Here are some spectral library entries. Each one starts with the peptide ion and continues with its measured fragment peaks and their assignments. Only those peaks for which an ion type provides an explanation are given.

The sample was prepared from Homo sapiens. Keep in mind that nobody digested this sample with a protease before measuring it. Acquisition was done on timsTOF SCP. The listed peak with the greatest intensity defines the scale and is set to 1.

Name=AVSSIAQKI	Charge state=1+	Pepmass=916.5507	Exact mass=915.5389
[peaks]
mass=257.1630 | I=0.240 | label=internal-QK
mass=327.1720 | I=0.441 | label=b4-H2O+
mass=345.1790 | I=0.335 | label=b4+
mass=370.2470 | I=0.141 | label=y3-H2O+
mass=388.2610 | I=0.191 | label=y3+
mass=430.2740 | I=0.141 | label=a5+
mass=440.2510 | I=0.577 | label=b5-H2O+
mass=442.2670 | I=0.202 | label=y4-NH3+
mass=458.2640 | I=0.596 | label=b5+
mass=459.2960 | I=0.867 | label=y4+
mass=501.3050 | I=0.127 | label=a6+
mass=511.2870 | I=0.357 | label=b6-H2O+
mass=529.2990 | I=0.888 | label=b6+
mass=657.3560 | I=0.696 | label=b7+
mass=659.4190 | I=0.327 | label=y6+
mass=746.4420 | I=1.000 | label=y7+
mass=785.4560 | I=0.494 | label=b8+
mass=898.5370 | I=0.397 | label=precursor-H2O+
mass=899.5300 | I=0.756 | label=precursor-NH3+
Probability: 99%

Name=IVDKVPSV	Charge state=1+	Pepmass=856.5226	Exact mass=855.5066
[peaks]
mass=244.1280 | I=0.045 | label=internal-DK
mass=401.2510 | I=0.022 | label=y4+
mass=438.2750 | I=0.027 | label=b4-H2O+
mass=456.2840 | I=0.152 | label=b4+
mass=527.3600 | I=0.042 | label=a5+
mass=537.3400 | I=0.115 | label=b5-H2O+
mass=555.3520 | I=1.000 | label=b5+
mass=644.3610 | I=0.050 | label=y6+
mass=652.4130 | I=0.034 | label=b6+
mass=743.4040 | I=0.050 | label=y7+
mass=838.4730 | I=0.113 | label=precursor-H2O+
mass=839.4640 | I=0.033 | label=precursor-NH3+
Probability: 99%

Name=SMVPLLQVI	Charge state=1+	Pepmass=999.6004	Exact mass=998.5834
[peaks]
mass=242.1480 | I=0.044 | label=internal-LQ
mass=324.2300 | I=0.206 | label=internal-PLL
mass=325.2280 | I=0.049 | label=internal-PLL 13C
mass=341.2220 | I=0.164 | label=y3-H2O+
mass=355.2360 | I=0.049 | label=internal-LLQ
mass=359.2360 | I=0.049 | label=y3+
mass=415.2030 | I=0.126 | label=b4+
mass=452.2890 | I=0.784 | label=internal-PLLQ
mass=472.3150 | I=0.084 | label=y4+
mass=500.2960 | I=0.129 | label=a5+
mass=528.2880 | I=0.198 | label=b5+
mass=529.2850 | I=0.069 | label=b5+ 13C
mass=551.3560 | I=0.608 | label=internal-PLLQV
mass=613.3800 | I=0.096 | label=a6+
mass=641.3670 | I=0.415 | label=b6+
mass=665.4310 | I=0.067 | label=y6-NH3+
mass=682.4510 | I=1.000 | label=y6+
mass=769.4290 | I=0.544 | label=b7+
mass=781.5280 | I=0.096 | label=y7+
mass=840.5010 | I=0.083 | label=a8+
mass=868.5070 | I=0.261 | label=b8+
Probability: 99%